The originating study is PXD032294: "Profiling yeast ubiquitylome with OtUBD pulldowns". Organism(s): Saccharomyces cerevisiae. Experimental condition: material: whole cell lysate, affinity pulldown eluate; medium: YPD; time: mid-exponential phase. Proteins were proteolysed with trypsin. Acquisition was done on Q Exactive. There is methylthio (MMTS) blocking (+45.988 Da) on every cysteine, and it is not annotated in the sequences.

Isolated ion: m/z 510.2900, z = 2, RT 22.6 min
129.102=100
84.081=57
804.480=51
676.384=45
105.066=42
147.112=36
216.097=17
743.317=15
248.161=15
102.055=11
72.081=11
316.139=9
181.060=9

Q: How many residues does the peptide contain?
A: It contains 9 residues.

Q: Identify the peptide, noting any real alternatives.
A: SQKVETVTK
Match confidence: 99%

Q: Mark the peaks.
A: imm V 72.081; imm K-NH3 84.081; imm E 102.055; y(1)-H2O 129.102; y(1) 147.112; b(2) 216.097; y(2) 248.161; y(6) 676.384; y(7) 804.480

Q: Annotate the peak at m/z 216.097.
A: The peak at m/z 216.097 belongs to b(2), i.e. the first 2 residues (SQ), charge 1+.

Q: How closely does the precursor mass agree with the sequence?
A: Theory gives m/z 510.2902; the error is then -0.4 ppm.

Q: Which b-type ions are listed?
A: b2.

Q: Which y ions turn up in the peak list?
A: y1, y2, y6 and y7.